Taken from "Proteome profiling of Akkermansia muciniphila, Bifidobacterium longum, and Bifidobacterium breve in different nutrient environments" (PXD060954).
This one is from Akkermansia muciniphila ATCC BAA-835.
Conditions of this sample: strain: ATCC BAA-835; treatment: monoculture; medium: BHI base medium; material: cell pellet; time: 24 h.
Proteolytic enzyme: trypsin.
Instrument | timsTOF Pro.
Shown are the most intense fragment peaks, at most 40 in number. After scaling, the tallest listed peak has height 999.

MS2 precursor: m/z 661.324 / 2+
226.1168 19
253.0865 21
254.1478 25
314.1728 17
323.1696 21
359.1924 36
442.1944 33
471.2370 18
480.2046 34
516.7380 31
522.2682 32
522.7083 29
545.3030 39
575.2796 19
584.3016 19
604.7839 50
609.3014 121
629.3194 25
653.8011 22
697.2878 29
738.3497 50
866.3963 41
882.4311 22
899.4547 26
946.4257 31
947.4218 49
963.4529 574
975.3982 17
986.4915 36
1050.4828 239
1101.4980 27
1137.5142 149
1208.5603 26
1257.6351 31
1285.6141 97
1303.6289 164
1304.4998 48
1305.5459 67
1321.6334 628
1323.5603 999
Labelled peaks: b3-H2O at 254.1478 | b4 at 359.1924 | internal SPQE at 442.1944 | y9-H2O++ at 516.7380 | y4 at 522.2682 | y5-CH4SO at 545.3030 | b6 at 584.3016 | y11++ at 604.7839 | y5 at 609.3014 | precursor-CH4SO++ at 629.3194 | y6 at 738.3497 | y7 at 866.3963 | y8-CH4SO at 899.4547 | y8-NH3 at 946.4257 | b9 at 947.4218 | y8 at 963.4529 | y9-CH4SO at 986.4915 | y9 at 1050.4828 | y10 at 1137.5142 | y11 at 1208.5603 | precursor at 1321.6334
Peptide call: IASSPQESM[+15.9949]LSR
Confidence: very high
Calculated mass: 1320.6344 Da | Share of listed intensity explained: 57% | Bond coverage: 9 of 11 | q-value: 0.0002 | Protein: Uncharacterized protein (Amuc_0513, B2UNY1) | Location: 334-345 | Taxon: Akkermansia muciniphila